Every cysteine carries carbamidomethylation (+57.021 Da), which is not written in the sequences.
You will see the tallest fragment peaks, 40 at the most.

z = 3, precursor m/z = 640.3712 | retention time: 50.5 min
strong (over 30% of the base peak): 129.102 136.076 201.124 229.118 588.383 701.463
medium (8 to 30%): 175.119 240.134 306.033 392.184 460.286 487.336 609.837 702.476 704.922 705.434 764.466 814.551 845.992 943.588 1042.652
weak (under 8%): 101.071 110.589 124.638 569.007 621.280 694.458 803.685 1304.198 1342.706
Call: DLYTQQKVEILTALRK
Conf.: 99%
Not ruled out: -
Modified residues: none
Chemical formula: C86H147N23O26
Calculated mass: 1918.0888 Da
Precursor error: +1.6 ppm
Cleavages seen: 9 of 15
Taxon: Homo sapiens
Order not fixed by the main ion series: D1-L2, T4-Q5, Q6-K7, A13-K16
Identified fragments:
imm. Q 101.071
y1-18 129.102
imm. Y 136.076
a2 201.124
b2 229.118
b3 392.184
y4 487.336
y5 588.383
b5 621.280
y6 701.463
y12-18^2 704.922
y12-17^2 705.434
y13^2 764.466
y7 814.551
y14^2 845.992
y8 943.588
y9 1042.652

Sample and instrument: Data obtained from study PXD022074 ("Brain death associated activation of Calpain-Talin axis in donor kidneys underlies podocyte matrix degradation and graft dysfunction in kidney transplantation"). Taxon: Homo sapiens. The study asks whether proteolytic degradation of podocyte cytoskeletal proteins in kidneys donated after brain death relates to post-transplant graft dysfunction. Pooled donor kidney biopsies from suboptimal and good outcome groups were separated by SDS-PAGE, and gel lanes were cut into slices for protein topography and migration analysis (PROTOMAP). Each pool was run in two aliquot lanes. Proteolysis was carried out with trypsin. Acquisition instrument: Q Exactive HF.